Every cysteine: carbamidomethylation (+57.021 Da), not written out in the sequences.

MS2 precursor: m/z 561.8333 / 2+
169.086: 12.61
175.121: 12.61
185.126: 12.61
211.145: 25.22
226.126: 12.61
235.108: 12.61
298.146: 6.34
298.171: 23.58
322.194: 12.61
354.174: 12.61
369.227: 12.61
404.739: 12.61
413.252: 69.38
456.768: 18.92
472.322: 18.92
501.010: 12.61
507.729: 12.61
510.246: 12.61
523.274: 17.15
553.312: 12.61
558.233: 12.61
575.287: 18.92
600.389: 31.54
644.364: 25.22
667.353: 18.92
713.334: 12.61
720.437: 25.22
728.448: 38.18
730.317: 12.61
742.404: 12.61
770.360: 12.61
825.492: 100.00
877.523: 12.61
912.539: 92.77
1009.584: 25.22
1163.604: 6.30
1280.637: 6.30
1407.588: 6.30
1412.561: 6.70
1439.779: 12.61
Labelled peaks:
175.12: y1
472.32: y4
600.39: y5
728.45: y6
825.49: y7
413.25: y7^2
912.54: y8
456.77: y8^2
1009.58: y9
211.15: b2
298.17: b3
877.52: b8
404.74: y7-NH3^2
553.31: prec-NH3^2
Interpretation: LPSPQQLLAR - confident, 99%
Calculated monoisotopic mass: 1121.6557 Da
Precursor error: -3.2 ppm
Explained intensity: 59%
Residues whose order the peaks leave open: none

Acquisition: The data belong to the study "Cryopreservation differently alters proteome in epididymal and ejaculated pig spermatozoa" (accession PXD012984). In terms of species, the sample is from Sus scrofa domesticus. The study compares the proteome of fresh and frozen-thawed boar spermatozoa taken from the cauda epididymis and from the ejaculate of the same boars, which differ in how well they survive freezing. Four sperm sources (fresh and frozen-thawed, epididymal and ejaculated) were quantified by SWATH with three technical replicates each. Recorded for this sample: material: spermatozoa. Protease used: trypsin. Run on TripleTOF 5600.